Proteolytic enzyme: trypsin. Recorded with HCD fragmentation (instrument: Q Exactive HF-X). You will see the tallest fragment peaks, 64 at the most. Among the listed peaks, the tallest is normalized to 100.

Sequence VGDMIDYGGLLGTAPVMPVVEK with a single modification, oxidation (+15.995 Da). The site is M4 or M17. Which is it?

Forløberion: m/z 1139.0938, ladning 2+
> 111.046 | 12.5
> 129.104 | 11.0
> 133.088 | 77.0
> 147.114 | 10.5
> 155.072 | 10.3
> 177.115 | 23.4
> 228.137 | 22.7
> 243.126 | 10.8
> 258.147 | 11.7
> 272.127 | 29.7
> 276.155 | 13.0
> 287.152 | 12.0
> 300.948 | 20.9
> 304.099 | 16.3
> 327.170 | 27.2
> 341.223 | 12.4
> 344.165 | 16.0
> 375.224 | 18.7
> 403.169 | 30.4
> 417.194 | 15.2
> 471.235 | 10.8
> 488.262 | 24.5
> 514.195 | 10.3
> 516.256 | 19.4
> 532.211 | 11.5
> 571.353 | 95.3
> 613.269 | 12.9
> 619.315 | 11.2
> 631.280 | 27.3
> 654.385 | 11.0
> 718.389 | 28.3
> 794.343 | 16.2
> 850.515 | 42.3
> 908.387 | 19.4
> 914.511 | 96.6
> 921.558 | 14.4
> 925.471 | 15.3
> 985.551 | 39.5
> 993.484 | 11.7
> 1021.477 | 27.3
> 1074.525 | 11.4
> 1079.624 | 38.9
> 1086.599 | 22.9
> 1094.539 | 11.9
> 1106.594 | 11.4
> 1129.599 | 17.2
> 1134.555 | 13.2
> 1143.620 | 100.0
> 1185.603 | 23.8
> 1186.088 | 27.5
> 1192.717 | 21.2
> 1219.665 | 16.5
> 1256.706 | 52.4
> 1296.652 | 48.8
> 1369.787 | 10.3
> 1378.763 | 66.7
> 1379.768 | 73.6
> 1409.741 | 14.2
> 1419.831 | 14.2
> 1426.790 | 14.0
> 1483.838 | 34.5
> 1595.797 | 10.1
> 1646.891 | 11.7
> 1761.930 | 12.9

The modified site is M17, giving VGDMIDYGGLLGTAPVM[Oxidation]PVVEK. When tested against y8 at 914.511, y11 at 1143.620 and y12 at 1256.706, the placement at M17 holds and the placement at M4 does not.

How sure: 0.99
Labelled peaks:
147.11	y1
276.16	y2
375.22	y3
571.35	y5
718.39	y6
914.51	y8
985.55	y9
1086.60	y10
1143.62	y11
1256.71	y12
1369.79	y13
1483.84	y15
1646.89	y16
1761.93	y17
272.13	b3
403.17	b4
516.26	b5
631.28	b6
794.34	b7
908.39	b9
1021.48	b10
1134.56	b11
258.15	y2-H2O
654.39	y6-CH4SO
850.52	y8-CH4SO
1079.62	y11-CH4SO
1419.83	y15-CH4SO
613.27	b6-H2O
129.10	a2
488.26	a5
993.48	a10
228.14	int GGL
304.10	int GDM
327.17	int GTAP
341.22	int GGLL
344.17	int PVM[Oxidation]